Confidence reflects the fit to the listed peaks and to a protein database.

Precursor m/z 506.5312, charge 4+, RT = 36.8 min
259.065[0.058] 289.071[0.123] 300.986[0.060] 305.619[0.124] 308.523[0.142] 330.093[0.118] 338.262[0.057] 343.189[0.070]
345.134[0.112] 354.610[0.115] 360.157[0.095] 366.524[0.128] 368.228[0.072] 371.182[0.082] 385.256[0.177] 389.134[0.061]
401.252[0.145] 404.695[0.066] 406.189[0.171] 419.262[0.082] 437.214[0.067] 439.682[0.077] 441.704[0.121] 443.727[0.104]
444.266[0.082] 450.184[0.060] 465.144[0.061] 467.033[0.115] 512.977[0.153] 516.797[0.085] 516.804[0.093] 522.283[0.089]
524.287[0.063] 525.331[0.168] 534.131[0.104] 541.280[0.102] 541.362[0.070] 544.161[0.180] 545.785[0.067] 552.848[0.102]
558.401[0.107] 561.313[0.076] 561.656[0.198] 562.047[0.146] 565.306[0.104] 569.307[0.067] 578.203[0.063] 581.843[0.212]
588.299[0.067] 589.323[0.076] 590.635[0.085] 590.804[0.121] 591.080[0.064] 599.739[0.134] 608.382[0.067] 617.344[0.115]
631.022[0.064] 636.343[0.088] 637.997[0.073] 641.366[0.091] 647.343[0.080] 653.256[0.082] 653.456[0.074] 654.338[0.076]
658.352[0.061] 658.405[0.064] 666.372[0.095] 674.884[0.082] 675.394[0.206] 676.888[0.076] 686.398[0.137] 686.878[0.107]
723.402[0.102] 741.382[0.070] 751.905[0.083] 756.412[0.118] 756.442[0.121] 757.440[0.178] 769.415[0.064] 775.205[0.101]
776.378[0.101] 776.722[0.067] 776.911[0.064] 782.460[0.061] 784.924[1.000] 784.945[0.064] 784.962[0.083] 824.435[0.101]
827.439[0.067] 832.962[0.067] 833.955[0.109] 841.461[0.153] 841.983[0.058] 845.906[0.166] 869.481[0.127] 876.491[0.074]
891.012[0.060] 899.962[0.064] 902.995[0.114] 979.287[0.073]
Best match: PMILGYWNVRGLTHPIR
Certainty: 0.90
Molecular formula: C94H147N27O21S
Precursor error: -1.4 ppm
Intensity explained: 19%
Source protein: Glutathione S-transferase Mu 1 (Gstm1, P10649)
Neutral mass: 2022.096 Da
Order taken from the database: P1-I3, N8-H14, P15-R17
Labelled peaks: 368.228 y3-NH3+; 385.256 y3+; 561.313 y14+++; 581.843 y10++; 666.372 y11-NH3++; 674.884 y11++; 756.412 y12++; 784.924 y13++; 832.962 y14-NH3++; 841.461 y14++

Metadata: Source organism: Mus musculus. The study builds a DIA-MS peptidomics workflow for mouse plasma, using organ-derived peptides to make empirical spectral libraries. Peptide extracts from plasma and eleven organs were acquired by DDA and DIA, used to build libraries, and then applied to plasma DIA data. Conditions of this sample: material: cerebellum; extract: endogenous peptide extract. No protease digestion was performed before the peptides were measured. The instrument was timsTOF HT.